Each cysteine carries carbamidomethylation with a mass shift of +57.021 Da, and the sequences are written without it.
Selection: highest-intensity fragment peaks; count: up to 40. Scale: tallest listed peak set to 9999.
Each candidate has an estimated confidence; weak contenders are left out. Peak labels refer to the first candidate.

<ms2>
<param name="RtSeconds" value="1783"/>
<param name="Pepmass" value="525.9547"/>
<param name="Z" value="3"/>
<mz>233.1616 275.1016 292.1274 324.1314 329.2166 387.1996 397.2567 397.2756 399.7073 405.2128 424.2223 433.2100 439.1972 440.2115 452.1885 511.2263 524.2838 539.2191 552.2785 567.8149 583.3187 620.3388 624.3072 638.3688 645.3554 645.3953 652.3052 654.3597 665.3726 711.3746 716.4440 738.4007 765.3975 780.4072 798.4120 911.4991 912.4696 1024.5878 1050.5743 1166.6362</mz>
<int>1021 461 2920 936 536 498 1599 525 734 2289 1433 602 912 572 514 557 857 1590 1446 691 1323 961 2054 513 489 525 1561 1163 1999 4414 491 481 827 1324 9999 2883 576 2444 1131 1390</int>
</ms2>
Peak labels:
* 397.2567 = y3
* 583.3187 = y5
* 654.3597 = y6
* 711.3746 = y7
* 798.4120 = y8
* 399.7073 = y8++
* 911.4991 = y9
* 1024.5878 = y10
* 424.2223 = b3
* 552.2785 = b4
* 665.3726 = b5
* 1050.5743 = b10
* 780.4072 = y8-H2O
* 567.8149 = y11-H2O++
* 233.1616 = a2
* 524.2838 = a4
* 292.1274 = internal YQ
* 324.1314 = internal GEH
* 405.2128 = internal YQL
* 439.1972 = internal FYQ
Top hit: IFYQLLSGAGEHLK
Probability correct: 0.99
Other candidates: nothing close
PTMs: none; Precursor error: -2.2 ppm; Share of listed intensity explained: 73%; Bond coverage: 9 of 13; Protein's organism: Mus musculus; Observed mass: 1574.842 Da; Cleavage: one end was not made by the enzyme

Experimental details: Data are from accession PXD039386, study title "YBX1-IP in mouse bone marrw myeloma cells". The sample was taken from Mus musculus. The sample was digested using trypsin. The instrument in this experiment was Q Exactive HF; ions were fragmented by CID.